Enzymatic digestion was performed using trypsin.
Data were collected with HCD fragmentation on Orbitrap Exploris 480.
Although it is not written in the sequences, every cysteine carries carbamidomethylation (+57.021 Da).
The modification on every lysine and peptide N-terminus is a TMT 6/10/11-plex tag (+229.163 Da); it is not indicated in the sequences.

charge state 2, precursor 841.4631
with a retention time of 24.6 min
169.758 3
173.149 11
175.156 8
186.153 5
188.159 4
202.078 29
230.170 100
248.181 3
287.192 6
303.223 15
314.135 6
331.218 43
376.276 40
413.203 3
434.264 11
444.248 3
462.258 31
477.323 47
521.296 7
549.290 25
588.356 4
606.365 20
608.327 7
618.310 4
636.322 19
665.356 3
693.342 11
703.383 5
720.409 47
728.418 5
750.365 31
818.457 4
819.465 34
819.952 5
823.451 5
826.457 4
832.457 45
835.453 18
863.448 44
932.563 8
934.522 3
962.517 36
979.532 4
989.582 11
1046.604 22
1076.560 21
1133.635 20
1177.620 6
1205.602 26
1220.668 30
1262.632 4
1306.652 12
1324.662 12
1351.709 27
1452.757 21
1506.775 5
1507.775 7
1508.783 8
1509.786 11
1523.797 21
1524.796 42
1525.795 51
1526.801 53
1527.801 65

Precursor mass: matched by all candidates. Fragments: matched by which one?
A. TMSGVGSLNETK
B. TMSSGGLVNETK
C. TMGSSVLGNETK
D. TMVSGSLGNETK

B (TMSSGGLVNETK). Matched ions (b and y): 14 for A, 21 for B, 14 for C and 12 for D.

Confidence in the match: 99%
Ion assignments: 230.17 = whole tag | 303.22 = a1 | 331.22 = b1 | 376.28 = y1 | 434.26 = a2 | 444.25 = b2-H2O | 462.26 = b2 | 477.32 = y2 | 521.30 = a3 | 549.29 = b3 | 588.36 = y3-H2O | 606.37 = y3 | 608.33 = a4 | 618.31 = b4-H2O | 636.32 = b4 | 693.34 = b5 | 703.38 = y4-NH3 | 720.41 = y4 | 750.37 = b6 | 832.46 = parent-H2O²⁺ | 835.45 = a7 | 863.45 = b7 | 932.56 = y6 | 934.52 = a8 | 962.52 = b8 | 989.58 = y7 | 1046.60 = y8 | 1076.56 = b9 | 1133.64 = y9 | 1205.60 = b10 | 1220.67 = y10 | 1306.65 = b11 | 1351.71 = y11